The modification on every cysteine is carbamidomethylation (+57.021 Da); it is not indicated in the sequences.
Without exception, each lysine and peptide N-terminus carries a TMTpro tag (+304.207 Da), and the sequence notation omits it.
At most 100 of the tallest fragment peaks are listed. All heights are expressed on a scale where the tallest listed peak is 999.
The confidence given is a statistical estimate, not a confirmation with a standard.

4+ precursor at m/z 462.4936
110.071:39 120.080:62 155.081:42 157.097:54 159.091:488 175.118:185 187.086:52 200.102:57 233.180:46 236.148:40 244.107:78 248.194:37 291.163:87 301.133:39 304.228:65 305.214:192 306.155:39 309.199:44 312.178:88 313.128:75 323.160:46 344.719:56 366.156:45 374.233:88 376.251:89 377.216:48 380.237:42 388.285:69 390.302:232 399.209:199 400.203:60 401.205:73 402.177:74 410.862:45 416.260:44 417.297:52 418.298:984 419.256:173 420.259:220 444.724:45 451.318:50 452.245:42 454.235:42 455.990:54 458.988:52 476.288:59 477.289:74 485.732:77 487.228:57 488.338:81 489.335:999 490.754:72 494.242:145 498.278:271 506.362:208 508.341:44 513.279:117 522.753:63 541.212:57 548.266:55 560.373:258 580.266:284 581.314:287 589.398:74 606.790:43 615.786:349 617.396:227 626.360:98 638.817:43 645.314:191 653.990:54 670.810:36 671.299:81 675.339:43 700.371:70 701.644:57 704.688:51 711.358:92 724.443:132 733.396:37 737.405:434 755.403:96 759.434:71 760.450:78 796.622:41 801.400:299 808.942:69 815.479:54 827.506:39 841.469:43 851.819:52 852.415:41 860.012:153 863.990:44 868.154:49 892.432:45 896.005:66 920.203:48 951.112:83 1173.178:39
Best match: LAQAN[Deamidated]GWGVM[Oxidation]VSHR [0.99]
Formula: C74[13C]7H128N22[15N]2O23S | Calculated monoisotopic mass: 1845.9480 Da | Matched intensity: 59% | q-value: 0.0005 | Source protein: Alpha-enolase (ENO1, P06733) | Protein positions: 359-372 | Measured neutral mass: 1845.945 Da | Order not fixed by the main ion series: G8-V9
Ion assignments: b2+ at 489.34, b1+ at 418.30, immonium W at 159.09, y7-CH4SO+ at 737.41, y11++ at 615.79, y7+ at 801.40, y5-CH4SO+ at 581.31, y10++ at 580.27, y4+ at 498.28, a1+ at 390.30, b3+ at 617.40, y3+ at 399.21, cleaved tag at 305.21, y5+ at 645.31, y1+ at 175.12, y8++ at 494.24, y2+ at 312.18, y5-CH4SO++ at 291.16, y12-NH3++ at 671.30, GW internal at 244.11, y8-NH3++ at 485.73, a3+ at 589.40, y7++ at 401.21, y9-CH4SO++ at 490.75, y9++ at 522.75, AQ internal at 200.10, y10-CH4SO++ at 548.27, GV internal at 157.10, y5++ at 323.16, y11+++ at 410.86, immonium H at 110.07, y12-H2O++ at 670.81

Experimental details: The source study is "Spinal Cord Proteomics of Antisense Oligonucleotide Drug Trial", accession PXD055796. The origin of the sample is Homo sapiens. The digest was prepared with trypsin. The instrument in this experiment was Orbitrap Astral; ions were fragmented by HCD.